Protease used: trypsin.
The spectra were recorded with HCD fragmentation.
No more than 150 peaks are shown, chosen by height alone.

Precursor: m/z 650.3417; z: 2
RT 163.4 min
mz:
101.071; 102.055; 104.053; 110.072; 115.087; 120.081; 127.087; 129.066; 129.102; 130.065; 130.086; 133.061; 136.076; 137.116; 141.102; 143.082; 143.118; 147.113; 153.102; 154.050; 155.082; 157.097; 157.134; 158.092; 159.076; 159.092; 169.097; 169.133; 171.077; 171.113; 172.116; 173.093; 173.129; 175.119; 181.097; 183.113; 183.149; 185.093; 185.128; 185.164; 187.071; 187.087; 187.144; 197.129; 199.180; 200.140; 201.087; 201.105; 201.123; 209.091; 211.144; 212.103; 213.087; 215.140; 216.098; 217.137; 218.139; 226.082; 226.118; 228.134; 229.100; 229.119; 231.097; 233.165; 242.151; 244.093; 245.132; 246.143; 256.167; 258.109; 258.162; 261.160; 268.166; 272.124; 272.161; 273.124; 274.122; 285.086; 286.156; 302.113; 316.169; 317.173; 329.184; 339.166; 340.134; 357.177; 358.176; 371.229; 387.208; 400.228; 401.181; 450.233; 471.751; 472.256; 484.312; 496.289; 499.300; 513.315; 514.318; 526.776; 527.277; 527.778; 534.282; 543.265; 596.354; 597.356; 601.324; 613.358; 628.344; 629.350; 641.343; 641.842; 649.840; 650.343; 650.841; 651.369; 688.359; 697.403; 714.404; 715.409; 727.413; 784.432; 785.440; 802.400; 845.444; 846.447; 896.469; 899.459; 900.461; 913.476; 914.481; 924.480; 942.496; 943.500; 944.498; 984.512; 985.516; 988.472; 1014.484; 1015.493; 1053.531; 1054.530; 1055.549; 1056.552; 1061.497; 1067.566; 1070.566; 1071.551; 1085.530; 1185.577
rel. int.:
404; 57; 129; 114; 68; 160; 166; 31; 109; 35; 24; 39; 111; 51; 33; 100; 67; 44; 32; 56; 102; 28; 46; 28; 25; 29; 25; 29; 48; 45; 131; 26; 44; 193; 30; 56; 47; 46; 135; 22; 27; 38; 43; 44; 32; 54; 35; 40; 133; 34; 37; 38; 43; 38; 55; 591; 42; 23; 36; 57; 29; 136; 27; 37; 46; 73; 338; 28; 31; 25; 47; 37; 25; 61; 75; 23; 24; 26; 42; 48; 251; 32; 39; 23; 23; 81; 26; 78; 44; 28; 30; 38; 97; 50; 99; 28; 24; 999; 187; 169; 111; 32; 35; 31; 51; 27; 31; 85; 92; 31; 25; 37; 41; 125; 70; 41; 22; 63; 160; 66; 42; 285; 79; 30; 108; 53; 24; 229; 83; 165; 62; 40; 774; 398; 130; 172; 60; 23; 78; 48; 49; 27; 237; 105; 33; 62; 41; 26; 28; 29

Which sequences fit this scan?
{"MLAAQ(deam)GVDPGLAR": "almost certain"}

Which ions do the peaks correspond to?
175.119 y1 +R; 513.315 y5; 628.344 y6 +D; 727.413 y7 +V; 784.432 y8 +G; 913.476 y9 +Q(deam); 984.512 y10 +A; 1055.549 y11 +A; 245.132 b2 +ML; 316.169 b3 +A; 387.208 b4 +A; 158.092 y1-NH3; 496.289 y5-NH3; 217.137 a2; 650.343 prec++; 242.151 internal-GLA; 256.167 internal-LAA; 258.109 internal-AQ(deam)G; 268.166 internal-PGL; 272.124 internal-AAQ(deam); 357.177 internal-AQ(deam)GV; 104.053 imm M; 218.139 a2 isotope; 317.173 b3 isotope; 514.318 y5 isotope; 629.350 y6 isotope; 650.841 prec++ isotope; 785.440 y8 isotope; 914.481 y9 isotope; 985.516 y10 isotope; 1056.552 y11 isotope

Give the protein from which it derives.
Thymidine phosphorylase (TYMP, P19971), residues 346 to 358.

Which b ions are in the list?
b2, b3 and b4.

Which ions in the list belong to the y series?
y1, y5, y6, y7, y8, y9, y10 and y11.